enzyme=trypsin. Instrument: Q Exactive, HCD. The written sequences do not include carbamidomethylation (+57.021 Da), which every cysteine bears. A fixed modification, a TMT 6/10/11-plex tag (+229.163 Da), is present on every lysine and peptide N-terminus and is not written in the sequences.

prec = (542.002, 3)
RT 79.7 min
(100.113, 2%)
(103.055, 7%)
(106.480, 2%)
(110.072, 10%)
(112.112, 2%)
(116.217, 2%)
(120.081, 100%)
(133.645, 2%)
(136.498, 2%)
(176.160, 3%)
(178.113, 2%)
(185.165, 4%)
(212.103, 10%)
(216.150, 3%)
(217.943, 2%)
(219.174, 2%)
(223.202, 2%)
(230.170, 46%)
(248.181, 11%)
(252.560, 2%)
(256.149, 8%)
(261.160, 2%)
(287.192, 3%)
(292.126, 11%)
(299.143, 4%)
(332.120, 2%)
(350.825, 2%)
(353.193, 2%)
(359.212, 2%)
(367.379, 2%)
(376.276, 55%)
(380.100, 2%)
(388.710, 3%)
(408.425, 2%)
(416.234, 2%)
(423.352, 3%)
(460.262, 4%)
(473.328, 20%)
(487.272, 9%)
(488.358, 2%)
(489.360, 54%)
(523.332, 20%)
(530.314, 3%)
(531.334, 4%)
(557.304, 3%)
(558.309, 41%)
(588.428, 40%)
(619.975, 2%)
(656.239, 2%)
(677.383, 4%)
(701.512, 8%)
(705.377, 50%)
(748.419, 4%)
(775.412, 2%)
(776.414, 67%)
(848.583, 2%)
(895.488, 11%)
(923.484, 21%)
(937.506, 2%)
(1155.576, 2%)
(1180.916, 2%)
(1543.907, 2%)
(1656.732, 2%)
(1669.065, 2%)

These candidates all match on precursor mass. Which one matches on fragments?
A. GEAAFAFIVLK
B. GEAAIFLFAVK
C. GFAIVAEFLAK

A

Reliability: 0.99
Explained peaks:
| m/z | ion |
|---|---|
| 120.081 | immonium F |
| 230.170 | intact tag |
| 261.160 | internal FI |
| 287.192 | b1 |
| 376.276 | y1 |
| 416.234 | b2 |
| 487.272 | b3 |
| 489.360 | y2 |
| 530.314 | a4 |
| 558.309 | b4 |
| 588.428 | y3 |
| 677.383 | a5 |
| 701.512 | y4 |
| 705.377 | b5 |
| 748.419 | a6 |
| 776.414 | b6 |
| 848.583 | y5 |
| 895.488 | a7 |
| 923.484 | b7 |